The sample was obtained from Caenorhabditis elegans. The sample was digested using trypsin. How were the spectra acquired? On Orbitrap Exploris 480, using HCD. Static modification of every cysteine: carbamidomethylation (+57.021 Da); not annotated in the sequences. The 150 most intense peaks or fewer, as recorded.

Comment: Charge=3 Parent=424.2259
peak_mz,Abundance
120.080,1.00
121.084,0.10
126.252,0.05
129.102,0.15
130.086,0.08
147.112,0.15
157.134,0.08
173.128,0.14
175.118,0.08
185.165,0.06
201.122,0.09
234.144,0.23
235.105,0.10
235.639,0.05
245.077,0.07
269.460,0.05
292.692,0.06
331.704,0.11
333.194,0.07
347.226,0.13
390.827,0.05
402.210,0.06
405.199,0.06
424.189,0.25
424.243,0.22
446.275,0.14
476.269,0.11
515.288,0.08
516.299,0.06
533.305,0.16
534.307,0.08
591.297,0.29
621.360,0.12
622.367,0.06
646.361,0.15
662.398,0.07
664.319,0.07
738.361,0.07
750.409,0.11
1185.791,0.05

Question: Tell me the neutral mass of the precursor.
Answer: Neutral mass: 1269.656 Da; formula: (m/z − 1.00728) × 3.

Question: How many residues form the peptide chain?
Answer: Its length is 11 residues.

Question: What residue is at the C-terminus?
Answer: Lysine (K).

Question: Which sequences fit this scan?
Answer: KGFLSFDEISK
Assignment confidence: 99%

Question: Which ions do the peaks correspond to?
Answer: 120.080 (F immonium); 591.297 (y5); 234.144 (y2); 533.305 (b5); 147.112 (y1); 129.102 (y1-H2O); 446.275 (b4); 173.128 (internal LS-CO); 347.226 (y3); 476.269 (y4); 121.084 (F immonium isotope); 235.105 (internal SF); 201.122 (internal LS); 534.307 (b5 isotope); 515.288 (b5-H2O); 130.086 (y1-NH3); 738.361 (y6); 245.077 (internal DE); 333.194 (b3)

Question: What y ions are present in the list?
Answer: y1, y2, y3, y4, y5 and y6.

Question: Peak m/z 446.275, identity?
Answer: The ion observed at m/z 446.275 is b4. It represents the first 4 residues (KGFL), charge 1+.

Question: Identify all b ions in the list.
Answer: b3, b4 and b5.